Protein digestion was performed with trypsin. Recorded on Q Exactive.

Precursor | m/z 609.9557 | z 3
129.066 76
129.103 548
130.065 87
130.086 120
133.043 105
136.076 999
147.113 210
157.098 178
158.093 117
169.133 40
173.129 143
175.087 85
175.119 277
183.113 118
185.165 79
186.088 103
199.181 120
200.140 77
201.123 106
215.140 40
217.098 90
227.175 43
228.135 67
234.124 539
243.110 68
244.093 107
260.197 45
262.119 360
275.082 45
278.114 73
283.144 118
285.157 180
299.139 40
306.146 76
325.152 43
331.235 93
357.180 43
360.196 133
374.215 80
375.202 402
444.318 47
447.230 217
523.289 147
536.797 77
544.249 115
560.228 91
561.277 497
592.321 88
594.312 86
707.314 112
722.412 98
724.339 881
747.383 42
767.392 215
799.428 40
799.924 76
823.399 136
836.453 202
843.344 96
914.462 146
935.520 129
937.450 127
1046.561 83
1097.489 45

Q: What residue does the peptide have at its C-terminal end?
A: The residue is arginine (R).

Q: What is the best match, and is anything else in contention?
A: NFILDQC[Carbamidomethyl]NVYNSGQR (confidence 0.99)

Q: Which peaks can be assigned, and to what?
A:
| m/z | ion |
|---|---|
| 133.04 | imm. C(cam) |
| 136.08 | imm. Y |
| 158.09 | y(1)-NH3 |
| 175.12 | y(1) |
| 186.09 | int GQ |
| 199.18 | int IL-CO |
| 227.18 | int IL |
| 234.12 | a(2) |
| 244.09 | int DQ |
| 262.12 | b(2) |
| 275.08 | int C[Carbamidomethyl]N |
| 278.11 | int YN |
| 357.18 | int LDQ |
| 360.20 | y(3) |
| 375.20 | b(3) |
| 447.23 | y(4) |
| 544.25 | y(5)-NH3 |
| 561.28 | y(5) |
| 707.31 | y(6)-NH3 |
| 724.34 | y(6) |
| 823.40 | y(7) |
| 937.45 | y(8) |
| 1097.49 | y(9) |

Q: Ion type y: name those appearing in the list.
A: y1, y3, y4, y5, y6, y7, y8 and y9.

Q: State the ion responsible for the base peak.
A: m/z: 136.076 | Ion: imm. Y | Description: the immonium ion of tyrosine

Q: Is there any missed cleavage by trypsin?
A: No, none.